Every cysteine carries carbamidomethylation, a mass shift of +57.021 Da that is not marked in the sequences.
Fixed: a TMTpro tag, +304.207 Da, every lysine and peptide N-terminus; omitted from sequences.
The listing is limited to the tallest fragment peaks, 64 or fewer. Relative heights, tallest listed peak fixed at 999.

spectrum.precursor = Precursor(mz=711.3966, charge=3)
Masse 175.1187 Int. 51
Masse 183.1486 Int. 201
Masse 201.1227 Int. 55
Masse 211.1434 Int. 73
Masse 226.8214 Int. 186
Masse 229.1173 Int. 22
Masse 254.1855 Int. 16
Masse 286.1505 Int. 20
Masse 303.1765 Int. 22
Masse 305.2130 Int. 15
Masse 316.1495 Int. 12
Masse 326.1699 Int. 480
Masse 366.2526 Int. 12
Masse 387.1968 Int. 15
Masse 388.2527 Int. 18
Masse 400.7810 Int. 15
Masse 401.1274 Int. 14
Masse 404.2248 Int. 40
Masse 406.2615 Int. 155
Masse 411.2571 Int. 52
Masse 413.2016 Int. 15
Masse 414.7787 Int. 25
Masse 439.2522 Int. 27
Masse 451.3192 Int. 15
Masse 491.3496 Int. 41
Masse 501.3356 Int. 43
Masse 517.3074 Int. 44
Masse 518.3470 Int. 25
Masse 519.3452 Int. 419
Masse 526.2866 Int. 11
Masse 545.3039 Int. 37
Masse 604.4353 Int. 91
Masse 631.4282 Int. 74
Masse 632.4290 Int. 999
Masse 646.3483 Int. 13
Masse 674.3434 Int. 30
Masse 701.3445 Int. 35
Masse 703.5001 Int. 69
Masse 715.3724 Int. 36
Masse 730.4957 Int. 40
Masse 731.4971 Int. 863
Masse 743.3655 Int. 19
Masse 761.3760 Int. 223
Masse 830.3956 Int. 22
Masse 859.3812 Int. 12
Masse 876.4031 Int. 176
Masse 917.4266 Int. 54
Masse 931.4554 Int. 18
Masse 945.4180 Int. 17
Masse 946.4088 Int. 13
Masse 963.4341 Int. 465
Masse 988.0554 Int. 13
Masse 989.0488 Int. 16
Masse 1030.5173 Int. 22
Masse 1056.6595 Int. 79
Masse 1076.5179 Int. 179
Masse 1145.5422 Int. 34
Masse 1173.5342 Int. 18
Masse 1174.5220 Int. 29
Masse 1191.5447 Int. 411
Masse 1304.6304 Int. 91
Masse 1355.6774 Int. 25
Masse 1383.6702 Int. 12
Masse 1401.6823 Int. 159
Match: TILVPIDISDS[Formyl]ELTQR (good, 85%)
PTMs: formylation on S11; Monoisotopic mass: 2131.1697 Da; Mass error: -0.8 ppm; Matched intensity: 87%; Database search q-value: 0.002; Measured neutral mass: 2131.168 Da
Interpreted peaks: 175.1187 = y1 | 183.1486 = internal PI-28 | 201.1227 = internal IS | 211.1434 = internal PI | 229.1173 = internal ID | 286.1505 = y2-17 | 303.1765 = y2 | 305.2130 = intact tag | 316.1495 = internal DIS | 326.1699 = internal PID | 387.1968 = y3-17 | 404.2248 = y3 | 406.2615 = b1 | 439.2522 = internal PIDI | 491.3496 = a2 | 501.3356 = b2-18 | 517.3074 = y4 | 519.3452 = b2 | 526.2866 = internal PIDIS | 604.4353 = a3 | 632.4290 = b3 | 646.3483 = y5 | 701.3445 = y12^2 | 703.5001 = a4 | 731.4971 = b4 | 743.3655 = y6-18 | 761.3760 = y6 | 859.3812 = y7-17 | 876.4031 = y7 | 945.4180 = y8-18 | 946.4088 = y8-17 | 963.4341 = y8 | 1056.6595 = b7 | 1076.5179 = y9 | 1173.5342 = y10-18 | 1174.5220 = y10-17 | 1191.5447 = y10 | 1304.6304 = y11 | 1383.6702 = y12-18 | 1401.6823 = y12

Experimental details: Digested with trypsin. The spectra were recorded on Orbitrap Fusion Lumos.